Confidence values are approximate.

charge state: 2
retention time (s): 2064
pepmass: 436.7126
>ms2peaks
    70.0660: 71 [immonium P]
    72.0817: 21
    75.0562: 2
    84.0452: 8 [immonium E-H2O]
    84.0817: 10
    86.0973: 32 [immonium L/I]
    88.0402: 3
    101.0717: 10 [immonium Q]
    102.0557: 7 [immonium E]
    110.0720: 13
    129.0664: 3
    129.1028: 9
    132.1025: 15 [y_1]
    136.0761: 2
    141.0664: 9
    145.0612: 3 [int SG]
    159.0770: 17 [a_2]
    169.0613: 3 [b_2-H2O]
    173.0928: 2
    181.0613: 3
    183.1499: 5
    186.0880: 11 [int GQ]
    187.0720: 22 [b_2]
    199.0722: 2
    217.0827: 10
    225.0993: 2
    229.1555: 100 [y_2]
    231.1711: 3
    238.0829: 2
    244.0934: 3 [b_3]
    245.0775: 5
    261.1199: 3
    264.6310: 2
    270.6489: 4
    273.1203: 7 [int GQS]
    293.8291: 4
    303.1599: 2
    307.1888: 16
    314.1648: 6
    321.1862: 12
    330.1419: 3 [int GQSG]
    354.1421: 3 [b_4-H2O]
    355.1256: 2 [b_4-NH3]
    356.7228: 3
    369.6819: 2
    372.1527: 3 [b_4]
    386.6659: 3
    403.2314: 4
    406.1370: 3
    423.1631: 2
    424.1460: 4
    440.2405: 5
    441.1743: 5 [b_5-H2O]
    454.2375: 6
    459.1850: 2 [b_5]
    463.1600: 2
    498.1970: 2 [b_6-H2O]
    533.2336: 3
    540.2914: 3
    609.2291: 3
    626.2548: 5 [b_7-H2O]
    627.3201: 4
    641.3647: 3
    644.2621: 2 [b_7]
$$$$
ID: GEGQSGQPL
Certainty: almost certain, 99%
Alternative assignments: none
Formula: C35H57N11O15
Calculated mass: 871.4036 Da
Backbone bonds with an ion: 6 of 8
Protein: E3 ubiquitin-protein ligase TRIM8 (TRIM8, Q9BZR9)
Taxon: Homo sapiens
Order taken from the database: G1-E2, G6-Q7

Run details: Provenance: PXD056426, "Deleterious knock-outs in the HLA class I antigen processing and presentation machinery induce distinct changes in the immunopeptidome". The biological material was derived from Homo sapiens. The sample: strain: HAP1; material: cultured cells; extract: HLA class I immunopeptides (W6/32 immunoprecipitation). The samples were not digested with a protease. Mass spectrometer: Q Exactive HF. Fragmentation method: HCD.